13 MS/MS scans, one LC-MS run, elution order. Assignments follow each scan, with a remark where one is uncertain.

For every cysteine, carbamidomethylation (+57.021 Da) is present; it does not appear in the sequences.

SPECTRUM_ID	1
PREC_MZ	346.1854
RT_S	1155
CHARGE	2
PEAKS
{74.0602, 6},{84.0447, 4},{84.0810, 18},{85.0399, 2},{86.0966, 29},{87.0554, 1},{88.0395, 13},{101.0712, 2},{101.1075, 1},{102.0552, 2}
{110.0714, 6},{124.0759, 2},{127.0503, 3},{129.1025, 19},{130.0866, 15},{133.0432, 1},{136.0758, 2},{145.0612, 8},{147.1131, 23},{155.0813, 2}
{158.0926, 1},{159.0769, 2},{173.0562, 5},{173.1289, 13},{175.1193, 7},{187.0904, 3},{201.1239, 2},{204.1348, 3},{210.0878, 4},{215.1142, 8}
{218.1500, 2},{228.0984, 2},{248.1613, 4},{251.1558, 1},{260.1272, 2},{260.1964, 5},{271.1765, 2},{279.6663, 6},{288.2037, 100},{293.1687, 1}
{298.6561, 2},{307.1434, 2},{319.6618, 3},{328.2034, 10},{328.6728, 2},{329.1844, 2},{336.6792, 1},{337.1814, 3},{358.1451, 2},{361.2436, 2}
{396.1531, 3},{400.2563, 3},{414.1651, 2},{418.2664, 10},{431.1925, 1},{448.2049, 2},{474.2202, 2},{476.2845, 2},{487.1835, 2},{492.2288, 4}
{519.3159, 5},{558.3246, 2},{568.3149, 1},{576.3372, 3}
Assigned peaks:
ion	m/z
y1	147.1131
y2	260.1964
y3	361.2436
y4	418.2664
y5	519.3159
y6	576.3372
b2	173.0562
y1-H2O	129.1025
y1-NH3	130.0866
y4-H2O	400.2563
y4-NH3++	201.1239
y5-H2O++	251.1558
y6-H2O	558.3246
y6-H2O++	279.6663
b5-H2O	414.1651
a1	88.0395
a2	145.0612
prec-H2O++	337.1814
int(TGT)	260.1272
imm T	74.0602
imm K-NH3	84.0810
imm L/I	86.0966
imm K	101.1075
Candidates, best first:
* DGTGTIK (confidence 0.95)
Formula: C28H50N8O12 | Calculated mass: 690.3548 Da

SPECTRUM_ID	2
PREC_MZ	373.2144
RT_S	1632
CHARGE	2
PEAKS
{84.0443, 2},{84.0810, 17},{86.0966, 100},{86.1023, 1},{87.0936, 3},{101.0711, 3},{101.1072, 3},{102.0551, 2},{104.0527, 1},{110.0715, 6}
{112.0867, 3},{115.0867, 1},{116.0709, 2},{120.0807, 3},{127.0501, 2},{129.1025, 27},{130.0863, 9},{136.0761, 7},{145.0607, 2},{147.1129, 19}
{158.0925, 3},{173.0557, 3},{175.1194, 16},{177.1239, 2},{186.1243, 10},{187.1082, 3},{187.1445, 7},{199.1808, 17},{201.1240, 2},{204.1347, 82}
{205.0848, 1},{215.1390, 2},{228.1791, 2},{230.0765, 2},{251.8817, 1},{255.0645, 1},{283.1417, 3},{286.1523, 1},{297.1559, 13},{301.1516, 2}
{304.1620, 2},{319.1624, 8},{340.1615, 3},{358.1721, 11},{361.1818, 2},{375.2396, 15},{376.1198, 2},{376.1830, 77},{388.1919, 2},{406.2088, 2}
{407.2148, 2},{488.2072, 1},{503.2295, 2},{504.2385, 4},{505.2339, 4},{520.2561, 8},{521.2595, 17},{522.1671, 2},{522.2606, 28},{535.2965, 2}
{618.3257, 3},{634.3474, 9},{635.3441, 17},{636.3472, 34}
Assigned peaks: no ion series assigned
Candidates, best first: unidentified

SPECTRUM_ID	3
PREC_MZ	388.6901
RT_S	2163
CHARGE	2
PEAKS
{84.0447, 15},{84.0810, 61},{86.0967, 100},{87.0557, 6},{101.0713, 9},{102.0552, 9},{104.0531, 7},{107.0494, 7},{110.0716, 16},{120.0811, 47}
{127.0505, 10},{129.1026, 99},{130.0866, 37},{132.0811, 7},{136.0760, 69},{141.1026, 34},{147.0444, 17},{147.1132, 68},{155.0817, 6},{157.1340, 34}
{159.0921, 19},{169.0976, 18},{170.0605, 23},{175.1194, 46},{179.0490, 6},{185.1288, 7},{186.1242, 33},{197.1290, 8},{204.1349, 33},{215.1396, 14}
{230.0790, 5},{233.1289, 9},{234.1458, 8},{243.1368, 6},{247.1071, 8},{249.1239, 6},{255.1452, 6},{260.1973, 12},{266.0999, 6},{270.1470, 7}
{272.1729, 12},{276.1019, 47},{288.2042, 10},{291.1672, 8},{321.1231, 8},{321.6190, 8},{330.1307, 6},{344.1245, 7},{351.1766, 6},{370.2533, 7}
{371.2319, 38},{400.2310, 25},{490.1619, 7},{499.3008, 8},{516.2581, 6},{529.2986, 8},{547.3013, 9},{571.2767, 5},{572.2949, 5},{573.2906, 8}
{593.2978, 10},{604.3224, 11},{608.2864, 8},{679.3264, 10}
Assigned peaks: no ion series assigned
Candidates, best first: no peptide assigned

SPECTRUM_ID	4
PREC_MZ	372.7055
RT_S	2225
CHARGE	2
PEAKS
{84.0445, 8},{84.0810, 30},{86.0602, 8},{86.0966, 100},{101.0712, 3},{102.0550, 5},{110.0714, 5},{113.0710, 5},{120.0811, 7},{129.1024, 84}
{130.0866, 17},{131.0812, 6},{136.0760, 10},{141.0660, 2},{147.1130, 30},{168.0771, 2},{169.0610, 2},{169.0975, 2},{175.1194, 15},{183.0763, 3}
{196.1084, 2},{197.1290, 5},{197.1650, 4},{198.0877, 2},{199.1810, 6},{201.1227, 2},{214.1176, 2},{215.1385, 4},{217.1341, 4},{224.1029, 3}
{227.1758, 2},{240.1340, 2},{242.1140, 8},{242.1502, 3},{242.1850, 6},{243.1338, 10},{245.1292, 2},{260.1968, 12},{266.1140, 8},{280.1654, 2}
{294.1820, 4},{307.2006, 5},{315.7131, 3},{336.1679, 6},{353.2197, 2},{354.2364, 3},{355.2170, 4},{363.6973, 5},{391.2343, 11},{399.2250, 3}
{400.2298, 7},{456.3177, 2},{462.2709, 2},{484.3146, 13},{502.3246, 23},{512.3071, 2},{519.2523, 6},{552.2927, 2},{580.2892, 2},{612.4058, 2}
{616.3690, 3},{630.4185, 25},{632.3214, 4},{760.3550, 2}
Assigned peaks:
ion	m/z
y1	147.1130
y2	294.1820
y3	391.2343
y4	462.2709
y5++	280.1654
y1-H2O	129.1024
y1-NH3	130.0866
b2-H2O	168.0771
b2-NH3	169.0610
b3-NH3	266.1140
b4-H2O	336.1679
b6-H2O	580.2892
a1	101.0712
prec-H2O++	363.6973
imm Q-NH3	84.0445
imm K-NH3	84.0810
imm F	120.0811
Candidates, best first:
* QGPAPFK (confidence 0.95)
Formula: C35H53N9O9 | Calculated mass: 743.3966 Da

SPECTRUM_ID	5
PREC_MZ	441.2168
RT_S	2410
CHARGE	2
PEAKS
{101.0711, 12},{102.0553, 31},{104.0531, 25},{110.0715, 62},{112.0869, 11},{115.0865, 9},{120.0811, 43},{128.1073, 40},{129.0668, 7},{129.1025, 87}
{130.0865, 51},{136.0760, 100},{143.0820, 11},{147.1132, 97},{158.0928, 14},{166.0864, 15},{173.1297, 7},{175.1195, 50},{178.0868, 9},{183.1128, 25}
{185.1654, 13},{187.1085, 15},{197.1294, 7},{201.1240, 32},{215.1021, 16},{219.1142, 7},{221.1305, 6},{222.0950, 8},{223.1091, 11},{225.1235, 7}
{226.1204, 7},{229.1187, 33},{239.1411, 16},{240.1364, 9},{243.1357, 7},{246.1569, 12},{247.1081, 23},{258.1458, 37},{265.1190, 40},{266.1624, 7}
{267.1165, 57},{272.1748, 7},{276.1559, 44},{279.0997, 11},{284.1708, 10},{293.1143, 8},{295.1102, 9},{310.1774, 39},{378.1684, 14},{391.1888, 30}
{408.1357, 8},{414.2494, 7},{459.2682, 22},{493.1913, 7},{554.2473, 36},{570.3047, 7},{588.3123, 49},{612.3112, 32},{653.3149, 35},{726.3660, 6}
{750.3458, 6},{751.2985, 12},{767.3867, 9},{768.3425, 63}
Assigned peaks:
ion	m/z
y1	147.1132
y2	276.1559
y4	554.2473
y5	653.3149
y6	768.3425
b2	229.1187
y1-H2O	129.1025
y1-NH3	130.0865
y2-H2O	258.1458
b3-H2O	310.1774
a2	201.1240
int(DVY)	378.1684
int(DVYD)	493.1913
imm E	102.0553
imm Y	136.0760
Candidates, best first:
* IDVYDEK (confidence 0.95)
Formula: C39H60N8O15 | Calculated mass: 880.4178 Da

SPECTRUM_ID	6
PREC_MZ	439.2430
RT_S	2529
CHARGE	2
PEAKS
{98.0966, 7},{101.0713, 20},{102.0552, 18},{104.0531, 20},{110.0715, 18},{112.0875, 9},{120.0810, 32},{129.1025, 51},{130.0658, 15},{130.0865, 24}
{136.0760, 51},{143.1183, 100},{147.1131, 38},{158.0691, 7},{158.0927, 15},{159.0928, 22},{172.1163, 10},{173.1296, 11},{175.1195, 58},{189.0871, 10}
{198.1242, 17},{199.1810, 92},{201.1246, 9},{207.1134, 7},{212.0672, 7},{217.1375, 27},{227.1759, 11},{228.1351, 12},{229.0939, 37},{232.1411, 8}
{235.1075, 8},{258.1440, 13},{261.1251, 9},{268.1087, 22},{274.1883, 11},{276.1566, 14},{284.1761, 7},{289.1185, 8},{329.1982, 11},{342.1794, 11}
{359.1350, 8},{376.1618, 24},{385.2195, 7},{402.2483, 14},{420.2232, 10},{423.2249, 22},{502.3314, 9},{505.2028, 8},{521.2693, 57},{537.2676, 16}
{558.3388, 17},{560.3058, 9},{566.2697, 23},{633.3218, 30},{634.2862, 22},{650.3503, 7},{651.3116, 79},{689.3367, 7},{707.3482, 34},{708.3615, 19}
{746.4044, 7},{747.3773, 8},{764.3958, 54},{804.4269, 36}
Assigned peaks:
ion	m/z
y1	147.1131
y2	276.1566
y3	423.2249
y4	537.2676
y5	651.3116
y6	764.3958
b2	227.1759
y1-H2O	129.1025
y1-NH3	130.0865
y2-H2O	258.1440
y5-NH3	634.2862
a2	199.1810
int(INN)	342.1794
int(NNF)	376.1618
int(NNFE)	505.2028
imm E	102.0552
imm F	120.0810
Candidates, best first:
* IINNFEK (confidence 0.98)
Formula: C40H64N10O12 | Calculated mass: 876.4705 Da

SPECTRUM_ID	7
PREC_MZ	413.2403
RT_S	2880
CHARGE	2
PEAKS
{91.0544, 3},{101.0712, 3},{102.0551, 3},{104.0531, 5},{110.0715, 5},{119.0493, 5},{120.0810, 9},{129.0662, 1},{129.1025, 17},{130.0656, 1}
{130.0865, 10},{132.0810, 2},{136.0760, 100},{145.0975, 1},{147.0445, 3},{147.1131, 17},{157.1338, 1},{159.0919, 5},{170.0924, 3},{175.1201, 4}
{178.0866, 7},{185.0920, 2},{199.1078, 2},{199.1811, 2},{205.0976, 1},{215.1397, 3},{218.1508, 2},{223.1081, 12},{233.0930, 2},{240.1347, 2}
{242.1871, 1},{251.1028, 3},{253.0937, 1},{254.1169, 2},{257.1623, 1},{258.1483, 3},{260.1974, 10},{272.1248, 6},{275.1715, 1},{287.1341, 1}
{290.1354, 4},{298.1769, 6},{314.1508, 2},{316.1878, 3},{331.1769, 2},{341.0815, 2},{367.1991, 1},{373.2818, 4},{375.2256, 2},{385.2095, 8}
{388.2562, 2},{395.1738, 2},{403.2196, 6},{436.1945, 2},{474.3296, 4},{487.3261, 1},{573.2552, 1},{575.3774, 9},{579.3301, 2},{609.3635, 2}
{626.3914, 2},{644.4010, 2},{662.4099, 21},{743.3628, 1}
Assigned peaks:
ion	m/z
y1	147.1131
y2	260.1974
y3	373.2818
y4	474.3296
y5	575.3774
y6	662.4099
b2	251.1028
y1-H2O	129.1025
y1-NH3	130.0865
y2-H2O	242.1871
y6-H2O	644.4010
b2-H2O	233.0930
a2	223.1081
int(TL)	215.1397
int(STT-H2O)	272.1248
int(STT)	290.1354
int(TTL-H2O)	298.1769
int(TTL)	316.1878
int(STTL)	403.2196
imm Y	136.0760
Candidates, best first:
* YSTTLIK (confidence 0.95)
Formula: C38H64N8O12 | Calculated mass: 824.4644 Da

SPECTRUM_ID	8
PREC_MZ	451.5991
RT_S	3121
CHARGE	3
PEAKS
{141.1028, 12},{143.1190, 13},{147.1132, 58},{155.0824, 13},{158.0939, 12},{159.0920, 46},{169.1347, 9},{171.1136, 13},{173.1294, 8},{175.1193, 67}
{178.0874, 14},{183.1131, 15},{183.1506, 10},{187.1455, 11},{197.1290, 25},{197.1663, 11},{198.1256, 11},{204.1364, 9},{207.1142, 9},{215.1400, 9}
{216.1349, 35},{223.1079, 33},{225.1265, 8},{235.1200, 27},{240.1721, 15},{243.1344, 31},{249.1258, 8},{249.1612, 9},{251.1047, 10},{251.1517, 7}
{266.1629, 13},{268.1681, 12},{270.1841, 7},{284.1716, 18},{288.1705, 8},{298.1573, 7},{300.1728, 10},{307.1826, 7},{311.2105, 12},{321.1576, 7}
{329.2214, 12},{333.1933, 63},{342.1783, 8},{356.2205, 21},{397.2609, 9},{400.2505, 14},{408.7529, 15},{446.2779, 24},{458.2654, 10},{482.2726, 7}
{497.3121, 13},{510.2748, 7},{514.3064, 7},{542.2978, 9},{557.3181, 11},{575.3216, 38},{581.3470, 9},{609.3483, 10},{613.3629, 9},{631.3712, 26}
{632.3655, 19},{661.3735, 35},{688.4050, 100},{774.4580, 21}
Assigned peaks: no ion series assigned
Candidates, best first: unidentified

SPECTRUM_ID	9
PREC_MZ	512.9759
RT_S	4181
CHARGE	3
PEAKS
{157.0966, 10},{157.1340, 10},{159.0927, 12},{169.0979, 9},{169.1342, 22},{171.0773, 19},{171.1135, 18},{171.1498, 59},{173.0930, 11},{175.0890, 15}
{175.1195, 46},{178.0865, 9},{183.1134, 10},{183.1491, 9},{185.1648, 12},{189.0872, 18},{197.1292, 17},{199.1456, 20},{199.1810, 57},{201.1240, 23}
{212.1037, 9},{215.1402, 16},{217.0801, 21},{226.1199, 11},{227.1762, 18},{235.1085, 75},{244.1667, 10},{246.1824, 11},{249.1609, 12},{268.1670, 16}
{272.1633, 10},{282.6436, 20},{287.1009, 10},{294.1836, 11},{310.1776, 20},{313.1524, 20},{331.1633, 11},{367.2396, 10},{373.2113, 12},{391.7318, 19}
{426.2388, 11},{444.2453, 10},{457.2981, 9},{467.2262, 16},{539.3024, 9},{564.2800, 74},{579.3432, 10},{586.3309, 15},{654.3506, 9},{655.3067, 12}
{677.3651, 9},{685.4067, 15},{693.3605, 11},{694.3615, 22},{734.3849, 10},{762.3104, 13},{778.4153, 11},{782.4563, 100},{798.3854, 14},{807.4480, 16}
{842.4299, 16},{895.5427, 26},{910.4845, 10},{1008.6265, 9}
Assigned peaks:
ion	m/z
y2	244.1667
y5	586.3309
y6	685.4067
y7	782.4563
y7++	391.7318
y8	895.5427
y9	1008.6265
b2	199.1456
a2	171.1498
int(VTA)	272.1633
int(TASA)	331.1633
Candidates, best first:
* VVTASAILPVEGRPK (confidence 0.98)
Formula: C69H121N19O20 | Calculated mass: 1535.9035 Da

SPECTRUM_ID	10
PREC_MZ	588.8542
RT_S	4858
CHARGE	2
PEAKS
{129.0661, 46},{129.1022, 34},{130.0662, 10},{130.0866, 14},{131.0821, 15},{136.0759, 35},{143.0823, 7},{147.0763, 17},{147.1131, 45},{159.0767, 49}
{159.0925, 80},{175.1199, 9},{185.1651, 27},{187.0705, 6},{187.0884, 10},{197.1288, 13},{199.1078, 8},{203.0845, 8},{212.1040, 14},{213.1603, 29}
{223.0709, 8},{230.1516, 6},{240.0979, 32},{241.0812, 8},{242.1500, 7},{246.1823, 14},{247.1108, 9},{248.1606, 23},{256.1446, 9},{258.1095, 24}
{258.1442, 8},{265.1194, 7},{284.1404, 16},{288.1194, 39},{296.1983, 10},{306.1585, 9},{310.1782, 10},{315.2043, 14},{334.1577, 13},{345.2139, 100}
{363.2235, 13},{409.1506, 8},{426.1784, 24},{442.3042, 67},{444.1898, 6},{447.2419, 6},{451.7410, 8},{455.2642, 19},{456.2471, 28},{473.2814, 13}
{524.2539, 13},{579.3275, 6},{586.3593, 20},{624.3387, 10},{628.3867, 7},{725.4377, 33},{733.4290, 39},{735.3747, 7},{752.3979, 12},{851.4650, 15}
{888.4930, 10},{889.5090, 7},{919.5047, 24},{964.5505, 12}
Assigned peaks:
ion	m/z
y1	147.1131
y2	248.1606
y6	624.3387
y7	752.3979
y8	851.4650
y9	964.5505
b2	213.1603
y1-H2O	129.1022
y1-NH3	130.0866
y2-H2O	230.1516
y7-NH3	735.3747
a2	185.1651
Candidates, best first:
* VLIVQASAFTK (confidence 0.95)
Formula: C55H93N13O15 | Calculated mass: 1175.6914 Da
Looks chimeric with: EQWFLQPTK, charge 2, m/z 588.81; its peaks: b2 258.1095, y3 345.2139, b3 444.1898, y5 586.3593, y6 733.4290, y7 919.5047

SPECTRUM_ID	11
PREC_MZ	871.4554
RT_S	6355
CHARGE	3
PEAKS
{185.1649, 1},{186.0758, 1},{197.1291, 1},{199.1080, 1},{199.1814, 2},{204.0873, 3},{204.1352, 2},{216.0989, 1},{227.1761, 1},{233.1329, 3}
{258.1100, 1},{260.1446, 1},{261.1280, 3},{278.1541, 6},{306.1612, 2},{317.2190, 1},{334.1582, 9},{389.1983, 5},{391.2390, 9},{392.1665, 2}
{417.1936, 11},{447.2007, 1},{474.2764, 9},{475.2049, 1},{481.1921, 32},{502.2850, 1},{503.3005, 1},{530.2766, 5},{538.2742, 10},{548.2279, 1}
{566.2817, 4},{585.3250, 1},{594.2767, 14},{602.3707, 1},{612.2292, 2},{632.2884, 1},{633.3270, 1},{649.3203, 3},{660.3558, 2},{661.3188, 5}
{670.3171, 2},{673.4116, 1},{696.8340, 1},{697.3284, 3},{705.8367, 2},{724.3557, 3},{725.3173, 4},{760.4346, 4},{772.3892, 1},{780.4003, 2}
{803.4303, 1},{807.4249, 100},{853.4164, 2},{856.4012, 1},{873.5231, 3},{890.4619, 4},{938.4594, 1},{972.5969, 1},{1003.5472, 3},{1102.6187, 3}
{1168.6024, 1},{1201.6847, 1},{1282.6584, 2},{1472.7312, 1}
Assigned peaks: no ion series assigned
Candidates, best first: no reliable match

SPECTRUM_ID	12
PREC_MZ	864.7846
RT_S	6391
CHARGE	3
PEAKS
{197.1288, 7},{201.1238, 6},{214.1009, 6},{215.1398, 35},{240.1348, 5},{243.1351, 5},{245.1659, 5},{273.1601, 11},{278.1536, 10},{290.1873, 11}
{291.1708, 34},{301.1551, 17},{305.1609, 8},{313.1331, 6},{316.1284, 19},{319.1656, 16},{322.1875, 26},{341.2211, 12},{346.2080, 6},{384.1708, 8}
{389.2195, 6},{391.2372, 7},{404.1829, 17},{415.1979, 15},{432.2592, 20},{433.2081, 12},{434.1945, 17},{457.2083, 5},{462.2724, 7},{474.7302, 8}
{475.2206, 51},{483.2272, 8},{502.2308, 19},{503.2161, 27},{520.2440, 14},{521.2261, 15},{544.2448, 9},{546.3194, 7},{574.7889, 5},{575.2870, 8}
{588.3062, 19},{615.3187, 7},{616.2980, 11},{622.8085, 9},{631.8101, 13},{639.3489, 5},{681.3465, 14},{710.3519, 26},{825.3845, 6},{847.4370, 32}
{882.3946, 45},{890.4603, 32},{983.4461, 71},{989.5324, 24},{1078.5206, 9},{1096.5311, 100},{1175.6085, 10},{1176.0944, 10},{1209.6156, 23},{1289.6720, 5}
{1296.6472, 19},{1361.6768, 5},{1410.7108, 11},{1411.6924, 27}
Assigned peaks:
ion	m/z
y3	346.2080
y5	546.3194
y9	890.4603
y10	989.5324
y13	1289.6720
y23++	1175.6085
b2	243.1351
a2	215.1398
Candidates, best first:
* EIPAANEVQHTLSNVVGTADSIAQK (confidence 0.80)
* something else (confidence 0.20)

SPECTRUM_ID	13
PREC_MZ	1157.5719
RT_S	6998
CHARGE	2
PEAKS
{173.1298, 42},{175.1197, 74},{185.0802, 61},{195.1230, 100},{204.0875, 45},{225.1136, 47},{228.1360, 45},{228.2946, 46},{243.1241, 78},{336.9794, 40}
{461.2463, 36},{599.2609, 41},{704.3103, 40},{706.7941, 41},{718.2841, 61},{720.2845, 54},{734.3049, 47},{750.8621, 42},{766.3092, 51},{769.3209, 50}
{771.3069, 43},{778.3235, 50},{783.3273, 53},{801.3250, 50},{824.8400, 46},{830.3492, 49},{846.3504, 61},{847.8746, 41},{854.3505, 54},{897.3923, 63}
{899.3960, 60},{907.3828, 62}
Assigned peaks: no ion series assigned
Candidates, best first: unidentified

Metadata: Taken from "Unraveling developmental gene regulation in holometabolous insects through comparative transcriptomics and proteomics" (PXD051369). The specimen is from Bombyx mori. Recorded for this sample: material: whole animal; time: pupa, day 3 post-pupation; stage: pupa. Proteins were digested with trypsin. Tandem mass spectra were obtained on Orbitrap Exploris 480 by means of HCD fragmentation.